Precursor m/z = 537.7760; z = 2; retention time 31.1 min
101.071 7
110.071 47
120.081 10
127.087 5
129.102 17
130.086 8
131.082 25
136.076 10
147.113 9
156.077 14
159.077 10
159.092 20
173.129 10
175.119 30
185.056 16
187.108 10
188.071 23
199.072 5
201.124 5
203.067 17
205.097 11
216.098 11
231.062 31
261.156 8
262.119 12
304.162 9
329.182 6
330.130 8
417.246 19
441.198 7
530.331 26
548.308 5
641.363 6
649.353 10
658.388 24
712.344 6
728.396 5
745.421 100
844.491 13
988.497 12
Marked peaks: 175.119 (y1) | 304.162 (y2) | 417.246 (y3) | 530.331 (y4) | 658.388 (y5) | 745.421 (y6) | 844.491 (y7) | 231.062 (b2) | 330.130 (b3) | 641.363 (y5-NH3) | 728.396 (y6-NH3) | 203.067 (a2) | 187.108 (int(VS)) | 216.098 (int(SQ)) | 329.182 (int(SQI)) | 101.071 (imm Q)
Best match: DDVSQIIER [0.99]
Mods: none; Chemical formula: C44H75N13O18; Calculated mass: 1073.5353 Da; Share of listed intensity explained: 51%

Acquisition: Proteins were proteolysed with trypsin. Fragmented using HCD.